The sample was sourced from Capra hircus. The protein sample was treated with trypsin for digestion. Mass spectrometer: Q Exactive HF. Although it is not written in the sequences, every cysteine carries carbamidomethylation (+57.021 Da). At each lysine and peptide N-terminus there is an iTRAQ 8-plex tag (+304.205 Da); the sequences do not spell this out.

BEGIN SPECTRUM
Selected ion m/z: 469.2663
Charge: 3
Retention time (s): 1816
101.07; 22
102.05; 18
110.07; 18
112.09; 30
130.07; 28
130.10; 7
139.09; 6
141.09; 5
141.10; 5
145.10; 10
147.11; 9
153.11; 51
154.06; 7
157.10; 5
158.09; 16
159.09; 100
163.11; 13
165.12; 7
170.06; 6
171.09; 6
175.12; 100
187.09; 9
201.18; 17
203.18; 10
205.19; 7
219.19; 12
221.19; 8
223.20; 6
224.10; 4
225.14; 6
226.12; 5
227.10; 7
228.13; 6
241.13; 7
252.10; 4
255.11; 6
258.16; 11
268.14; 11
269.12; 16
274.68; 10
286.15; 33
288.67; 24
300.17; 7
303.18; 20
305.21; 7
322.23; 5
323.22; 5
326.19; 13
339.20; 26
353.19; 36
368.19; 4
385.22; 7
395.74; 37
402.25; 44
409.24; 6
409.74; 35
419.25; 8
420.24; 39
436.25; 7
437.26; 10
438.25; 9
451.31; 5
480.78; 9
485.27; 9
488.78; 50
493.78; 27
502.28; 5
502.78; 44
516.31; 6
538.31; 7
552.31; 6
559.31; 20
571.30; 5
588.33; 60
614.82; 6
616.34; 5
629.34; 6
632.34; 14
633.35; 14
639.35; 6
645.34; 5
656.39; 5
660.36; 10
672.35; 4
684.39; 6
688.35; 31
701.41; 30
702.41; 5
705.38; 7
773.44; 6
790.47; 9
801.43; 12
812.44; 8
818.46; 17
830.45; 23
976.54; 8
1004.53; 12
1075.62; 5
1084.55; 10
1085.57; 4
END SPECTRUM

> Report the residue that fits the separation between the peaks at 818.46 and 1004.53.
Here the gap is 186.07, a match for tryptophan (W) with its residue mass of 186.08.

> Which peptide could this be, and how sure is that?
1) DRELWVQR (very high, 99%)

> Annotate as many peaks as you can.
175.12 [y1]; 303.18 [y2]; 402.25 [y3]; 588.33 [y4]; 701.41 [y5]; 830.45 [y6]; 493.78 [y7++]; 420.24 [b1]; 288.67 [b2++]; 705.38 [b3]; 353.19 [b3++]; 818.46 [b4]; 409.74 [b4++]; 1004.53 [b5]; 502.78 [b5++]; 552.31 [b6++]; 616.34 [b7++]; 158.09 [y1-NH3]; 286.15 [y2-NH3]; 385.22 [y3-NH3]; 571.30 [y4-NH3]; 684.39 [y5-NH3]; 812.44 [y6-H2O]; 485.27 [y7-NH3++]; 559.31 [b2-NH3]; 688.35 [b3-NH3]; 801.43 [b4-NH3]; 790.47 [a4]; 228.13 [internal-VQ]; 300.17 [internal-LW]; 101.07 [immonium Q]; 102.05 [immonium E]; 112.09 [immonium R-NH3]; 159.09 [immonium W]

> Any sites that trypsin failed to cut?
1: after R2.